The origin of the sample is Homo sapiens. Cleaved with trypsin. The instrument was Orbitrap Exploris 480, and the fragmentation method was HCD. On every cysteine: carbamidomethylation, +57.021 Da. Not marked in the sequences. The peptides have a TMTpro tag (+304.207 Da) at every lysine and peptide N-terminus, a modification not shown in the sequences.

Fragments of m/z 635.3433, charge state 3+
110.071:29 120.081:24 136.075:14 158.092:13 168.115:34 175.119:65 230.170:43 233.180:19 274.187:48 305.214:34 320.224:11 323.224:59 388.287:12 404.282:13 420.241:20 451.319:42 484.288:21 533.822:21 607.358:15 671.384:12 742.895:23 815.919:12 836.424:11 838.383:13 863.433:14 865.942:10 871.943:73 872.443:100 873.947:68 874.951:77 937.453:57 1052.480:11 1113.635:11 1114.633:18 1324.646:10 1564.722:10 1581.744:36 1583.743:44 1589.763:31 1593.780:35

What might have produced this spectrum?
N(+0.98)KDVFQCEVR
Certainty: almost certain

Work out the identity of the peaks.
- y1, 175.119
- y2, 274.187
- y6, 838.383
- y7, 937.453
- y8, 1052.480
- y9^2, 742.895
- b1, 420.241
- b3^2, 484.288
- b4^2, 533.822
- b5^2, 607.358
- b6^2, 671.384
- b8^2, 815.919
- y1-NH3, 158.092
- imm F, 120.081
- cleaved tag, 305.214